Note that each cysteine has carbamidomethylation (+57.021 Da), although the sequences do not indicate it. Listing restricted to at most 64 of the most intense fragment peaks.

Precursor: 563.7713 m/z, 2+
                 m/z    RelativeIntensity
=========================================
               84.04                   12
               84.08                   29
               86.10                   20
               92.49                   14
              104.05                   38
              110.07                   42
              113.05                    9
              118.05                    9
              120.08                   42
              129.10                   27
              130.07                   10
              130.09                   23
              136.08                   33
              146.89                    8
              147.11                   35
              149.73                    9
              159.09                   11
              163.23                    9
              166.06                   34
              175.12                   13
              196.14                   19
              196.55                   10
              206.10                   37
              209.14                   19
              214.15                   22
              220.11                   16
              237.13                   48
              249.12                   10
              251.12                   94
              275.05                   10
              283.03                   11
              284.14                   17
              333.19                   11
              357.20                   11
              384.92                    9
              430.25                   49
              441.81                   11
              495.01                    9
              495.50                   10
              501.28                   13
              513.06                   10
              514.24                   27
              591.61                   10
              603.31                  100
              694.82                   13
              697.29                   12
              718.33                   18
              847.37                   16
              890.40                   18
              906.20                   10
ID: VHMEEAPWK (99%)
PTMs: none
Precursor mass error: +0.3 ppm
Intensity explained: 38%
Cleavages seen: 6 of 8
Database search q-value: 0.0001
Species: Sparus aurata
Observed mass: 1125.528 Da
Order taken from the database: M3-E5
Annotated peaks: [(147.11, "y1+"), (333.19, "y2+"), (430.25, "y3+"), (501.28, "y4+"), (890.40, "y7+"), (514.24, "y8++"), (237.13, "b2+"), (697.29, "b6+"), (129.10, "y1-H2O+"), (130.09, "y1-NH3+"), (209.14, "a2+"), (84.04, "imm. E-H2O"), (84.08, "imm. K-NH3"), (104.05, "imm. M"), (110.07, "imm. H"), (159.09, "imm. W")]

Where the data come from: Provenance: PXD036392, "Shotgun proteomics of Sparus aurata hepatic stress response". Sampled organism(s): Sparus aurata. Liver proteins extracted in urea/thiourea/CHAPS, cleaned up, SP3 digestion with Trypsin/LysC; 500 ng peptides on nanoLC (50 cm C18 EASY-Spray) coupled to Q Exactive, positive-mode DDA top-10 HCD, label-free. Protein cleavage by trypsin. Spectra were acquired on Q Exactive.